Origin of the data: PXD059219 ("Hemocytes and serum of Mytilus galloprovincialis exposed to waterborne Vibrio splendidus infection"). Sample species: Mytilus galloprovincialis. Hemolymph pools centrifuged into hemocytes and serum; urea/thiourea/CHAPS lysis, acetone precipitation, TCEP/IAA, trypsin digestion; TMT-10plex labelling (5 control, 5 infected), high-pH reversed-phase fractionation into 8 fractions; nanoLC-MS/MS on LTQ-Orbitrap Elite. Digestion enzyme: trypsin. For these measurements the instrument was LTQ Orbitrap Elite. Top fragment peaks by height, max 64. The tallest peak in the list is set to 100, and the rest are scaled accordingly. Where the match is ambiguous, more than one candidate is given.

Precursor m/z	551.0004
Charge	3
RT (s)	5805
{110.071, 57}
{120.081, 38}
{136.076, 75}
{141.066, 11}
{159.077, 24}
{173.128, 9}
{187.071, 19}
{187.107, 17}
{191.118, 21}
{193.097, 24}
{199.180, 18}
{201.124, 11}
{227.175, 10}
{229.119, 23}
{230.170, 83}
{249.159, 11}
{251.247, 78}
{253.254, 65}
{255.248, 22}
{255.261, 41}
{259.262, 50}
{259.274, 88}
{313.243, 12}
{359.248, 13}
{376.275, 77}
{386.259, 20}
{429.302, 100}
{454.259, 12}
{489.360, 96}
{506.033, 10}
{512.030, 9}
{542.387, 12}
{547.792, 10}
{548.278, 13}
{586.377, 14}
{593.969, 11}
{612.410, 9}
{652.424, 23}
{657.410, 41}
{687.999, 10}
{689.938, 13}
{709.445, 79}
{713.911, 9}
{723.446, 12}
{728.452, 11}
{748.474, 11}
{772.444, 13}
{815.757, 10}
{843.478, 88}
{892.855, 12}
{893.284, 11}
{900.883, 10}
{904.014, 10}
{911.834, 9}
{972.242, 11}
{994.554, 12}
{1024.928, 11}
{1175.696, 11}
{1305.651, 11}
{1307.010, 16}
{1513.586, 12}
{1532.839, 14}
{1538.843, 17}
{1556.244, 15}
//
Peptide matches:
1) AK[TMT6plex]LDADVGYLK[TMT6plex] [firm]
PTMs: a TMT 6/10/11-plex tag on K2 and a TMT 6/10/11-plex tag on K11; Formula: C70[13C]8H129N15[15N]2O21; Calculated mass: 1649.9758 Da; Cleavages seen: 9 of 10; Protein match: Link domain-containing protein (MGAL_10B058414, A0A8B6BRW7); Residues: 414-424; Observed mass: 1649.979 Da
Peak identities: 376.275 (y1+ +K[TMT6plex]) | 489.360 (y2+ +L) | 652.424 (y3+ +Y) | 709.445 (y4+ +G) | 429.302 (b2+ +AK[TMT6plex]) | 542.387 (b3+ +L) | 657.410 (b4+ +D) | 728.452 (b5+ +A) | 843.478 (b6+ +D) | 359.248 (y1-NH3+) | 586.377 (internal K[TMT6plex]LD) | 136.076 (immonium Y) | 230.170 (cleaved tag)